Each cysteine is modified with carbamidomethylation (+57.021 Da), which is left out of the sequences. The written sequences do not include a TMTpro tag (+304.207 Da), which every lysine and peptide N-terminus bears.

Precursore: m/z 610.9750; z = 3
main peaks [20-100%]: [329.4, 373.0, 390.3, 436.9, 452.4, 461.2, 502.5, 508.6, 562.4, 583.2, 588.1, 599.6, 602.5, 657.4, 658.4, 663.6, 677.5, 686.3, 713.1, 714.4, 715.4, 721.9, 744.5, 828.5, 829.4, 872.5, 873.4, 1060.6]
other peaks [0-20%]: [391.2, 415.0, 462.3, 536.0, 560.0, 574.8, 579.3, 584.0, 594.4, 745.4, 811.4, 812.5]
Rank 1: FYEQMNGPVAGASR [99%]
Modified residues: only the fixed ones | Chemical formula: C74[13C]7H124N20[15N]2O24S | Cleavages seen: 8 of 13 | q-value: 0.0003 | Organism: Homo sapiens | Order not shown by the fragments: Y2-E3, P8-V9, G11-R14
Fragment matches: 329.4 = y7++, 373.0 = b3++, 390.3 = y4, 391.2 = y4 isotope, 415.0 = y9++, 452.4 = b1, 461.2 = y5, 462.3 = y5 isotope, 588.1 = b7++, 657.4 = y7, 714.4 = y8, 715.4 = y8 isotope, 744.5 = b3, 811.4 = y9-NH3, 828.5 = y9, 872.5 = b4

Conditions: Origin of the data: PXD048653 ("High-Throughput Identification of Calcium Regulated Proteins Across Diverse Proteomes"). The origin of the sample is Homo sapiens. HEK293T lysate mixed with EGTA, CaCl2, MgCl2 or both, heated 42-62 °C, soluble fraction collected; reduced, alkylated, SP3 cleanup, LysC/trypsin digestion, TMTpro labelling, fractionation; Orbitrap Eclipse LC-MS/MS. Sample details: strain: HEK293T; material: cell lysate, soluble fraction after heating; treatment: thermal gradient 42-62 °C (PISA); fraction: 3. The digestion used trypsin. The peptide ions were fragmented by CID; the mass spectrometer was Orbitrap Eclipse. Fragment masses are of low resolution, good to about 0.5 m/z.